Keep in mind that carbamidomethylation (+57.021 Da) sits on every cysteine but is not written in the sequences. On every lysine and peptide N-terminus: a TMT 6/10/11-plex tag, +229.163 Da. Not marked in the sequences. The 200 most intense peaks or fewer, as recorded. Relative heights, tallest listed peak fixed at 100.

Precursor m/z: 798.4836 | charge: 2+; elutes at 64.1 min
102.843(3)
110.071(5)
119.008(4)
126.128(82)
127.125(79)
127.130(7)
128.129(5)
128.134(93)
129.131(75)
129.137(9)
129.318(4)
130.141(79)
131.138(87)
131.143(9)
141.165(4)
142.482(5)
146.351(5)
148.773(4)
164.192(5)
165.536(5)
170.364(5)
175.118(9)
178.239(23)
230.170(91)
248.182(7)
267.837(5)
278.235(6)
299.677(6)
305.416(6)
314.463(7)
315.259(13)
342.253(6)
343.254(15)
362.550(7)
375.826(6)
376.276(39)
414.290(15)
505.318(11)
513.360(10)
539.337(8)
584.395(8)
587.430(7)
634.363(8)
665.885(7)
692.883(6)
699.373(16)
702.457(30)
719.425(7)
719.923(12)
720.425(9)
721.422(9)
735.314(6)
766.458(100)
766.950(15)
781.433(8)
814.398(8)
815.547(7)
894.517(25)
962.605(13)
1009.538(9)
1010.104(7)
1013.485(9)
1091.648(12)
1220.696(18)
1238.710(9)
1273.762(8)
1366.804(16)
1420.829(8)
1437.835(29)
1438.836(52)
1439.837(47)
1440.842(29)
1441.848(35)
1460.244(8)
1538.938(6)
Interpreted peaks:
| m/z | ion |
|---|---|
| 126.128 | reporter ion |
| 127.125 | reporter ion |
| 127.130 | reporter ion |
| 128.129 | reporter ion |
| 128.134 | reporter ion |
| 129.131 | reporter ion |
| 129.137 | reporter ion |
| 130.141 | reporter ion |
| 131.138 | reporter ion |
| 131.143 | reporter ion |
| 230.170 | intact tag |
| 376.276 | y1 |
| 505.318 | y2 |
| 587.430 | b1 |
| 634.363 | y3 |
| 702.457 | b2 |
| 781.433 | y4 |
| 815.547 | b3 |
| 894.517 | y5 |
| 962.605 | b4 |
| 1009.538 | y6 |
| 1091.648 | b5 |
| 1220.696 | b6 |
Best candidate: KDLFEEK (70%); alternatively KDIFEEK (30%)
Neutral mass: 1594.953 Da

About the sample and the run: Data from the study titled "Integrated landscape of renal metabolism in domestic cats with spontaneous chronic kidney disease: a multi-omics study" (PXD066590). This sample is of Felis catus origin. Sample details: material: kidney cortex. The peptides come from proteins digested with trypsin. Data were collected on Orbitrap Fusion Lumos.